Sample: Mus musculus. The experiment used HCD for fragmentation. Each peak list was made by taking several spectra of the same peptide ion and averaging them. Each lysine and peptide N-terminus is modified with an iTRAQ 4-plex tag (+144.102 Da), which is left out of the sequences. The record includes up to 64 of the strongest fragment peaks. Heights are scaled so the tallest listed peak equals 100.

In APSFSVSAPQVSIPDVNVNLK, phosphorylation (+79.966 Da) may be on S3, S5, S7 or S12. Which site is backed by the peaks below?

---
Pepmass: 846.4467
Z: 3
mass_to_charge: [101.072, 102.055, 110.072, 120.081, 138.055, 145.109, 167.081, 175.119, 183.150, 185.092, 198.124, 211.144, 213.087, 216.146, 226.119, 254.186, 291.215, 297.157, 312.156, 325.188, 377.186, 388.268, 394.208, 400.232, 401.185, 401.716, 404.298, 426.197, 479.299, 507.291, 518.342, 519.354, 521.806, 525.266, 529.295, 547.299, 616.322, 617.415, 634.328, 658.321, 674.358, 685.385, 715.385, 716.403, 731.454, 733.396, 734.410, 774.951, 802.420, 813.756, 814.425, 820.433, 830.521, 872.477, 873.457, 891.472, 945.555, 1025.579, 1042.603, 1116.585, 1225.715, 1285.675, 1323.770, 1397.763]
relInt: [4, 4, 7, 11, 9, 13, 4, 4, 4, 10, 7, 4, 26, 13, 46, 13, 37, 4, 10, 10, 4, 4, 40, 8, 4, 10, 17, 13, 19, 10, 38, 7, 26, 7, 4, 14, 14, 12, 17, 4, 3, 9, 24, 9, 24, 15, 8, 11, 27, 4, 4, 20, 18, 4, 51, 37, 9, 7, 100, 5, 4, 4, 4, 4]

It sits on S12: APSFSVSAPQVS[Phospho]IPDVNVNLK. On the basis of b_7 at 820.433, b_8 at 891.472 and b_10 at 1116.585, the site that fits is S12, not S7. Ion evidence (b_5 at 634.328, b_7 at 820.433 and b_8 at 891.472) fits S12, not S5. Agreement with b_5 at 634.328, b_7 at 820.433 and b_8 at 891.472 is found for S12 but not for S3.

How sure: 99%
Peaks accounted for: {"101.07": "immonium Q", "120.08": "immonium F", "145.11": "tag ion", "167.08": "int. PS-H2O", "183.15": "int. IP-CO", "185.09": "int. PS", "198.12": "int. PQ-CO", "211.14": "int. IP", "213.09": "int. PD", "216.15": "b_1", "226.12": "int. PQ", "291.22": "y_1", "297.16": "int. APQ", "312.16": "int. PDV", "325.19": "int. PQV", "400.23": "b_3", "404.30": "y_2", "426.20": "int. PDVN", "518.34": "y_3", "519.35": "y_3 13C", "521.81": "y_8^2", "525.27": "int. PDVNV", "529.30": "b_4-H2O", "547.30": "b_4", "616.32": "b_5-H2O", "617.42": "y_4", "634.33": "b_5", "715.39": "b_6-H2O", "731.45": "y_5", "733.40": "b_6", "734.41": "b_6 13C", "774.95": "y_13-H3PO4^2", "802.42": "b_7-H2O", "820.43": "b_7", "830.52": "y_6", "873.46": "b_8-H2O", "891.47": "b_8", "945.56": "y_7", "1025.58": "y_8-NH3", "1042.60": "y_8", "1116.59": "b_10", "1323.77": "y_11-H3PO4", "1397.76": "b_13-H3PO4"}